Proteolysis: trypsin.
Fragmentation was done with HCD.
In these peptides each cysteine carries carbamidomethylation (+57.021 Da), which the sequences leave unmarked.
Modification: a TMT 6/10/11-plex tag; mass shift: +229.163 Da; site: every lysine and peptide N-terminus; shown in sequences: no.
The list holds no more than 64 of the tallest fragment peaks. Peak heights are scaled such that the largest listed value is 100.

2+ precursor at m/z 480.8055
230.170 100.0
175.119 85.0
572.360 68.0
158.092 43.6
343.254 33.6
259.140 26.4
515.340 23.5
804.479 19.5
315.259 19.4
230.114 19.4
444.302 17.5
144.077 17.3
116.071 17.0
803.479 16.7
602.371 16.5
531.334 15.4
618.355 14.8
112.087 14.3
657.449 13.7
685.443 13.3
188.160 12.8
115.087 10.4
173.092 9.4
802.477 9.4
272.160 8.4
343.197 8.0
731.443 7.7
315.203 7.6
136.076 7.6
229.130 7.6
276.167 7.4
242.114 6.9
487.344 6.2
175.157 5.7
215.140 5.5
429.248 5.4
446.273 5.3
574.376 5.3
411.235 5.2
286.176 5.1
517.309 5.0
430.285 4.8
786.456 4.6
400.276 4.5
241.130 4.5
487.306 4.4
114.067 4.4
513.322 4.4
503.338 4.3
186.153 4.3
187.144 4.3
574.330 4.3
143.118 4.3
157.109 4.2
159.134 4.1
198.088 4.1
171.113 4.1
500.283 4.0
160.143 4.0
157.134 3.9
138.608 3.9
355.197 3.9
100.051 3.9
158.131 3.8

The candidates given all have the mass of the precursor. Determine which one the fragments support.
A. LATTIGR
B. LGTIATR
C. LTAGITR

Candidate C, LTAGITR.

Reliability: 99%
Fragment matches:
175.119	y1
276.167	y2
446.273	y4
517.309	y5
618.355	y6
343.254	b1
444.302	b2
515.340	b3
572.360	b4
685.443	b5
157.109	y1-H2O
158.092	y1-NH3
259.140	y2-NH3
429.248	y4-NH3
500.283	y5-NH3
315.259	a1
487.344	a3
657.449	a5
143.118	internal-GI-CO
171.113	internal-GI
173.092	internal-TA
187.144	internal-IT-CO
215.140	internal-IT
230.114	internal-TAG
272.160	internal-GIT
343.197	internal-TAGI
112.087	imm(R-NH3)
230.170	whole tag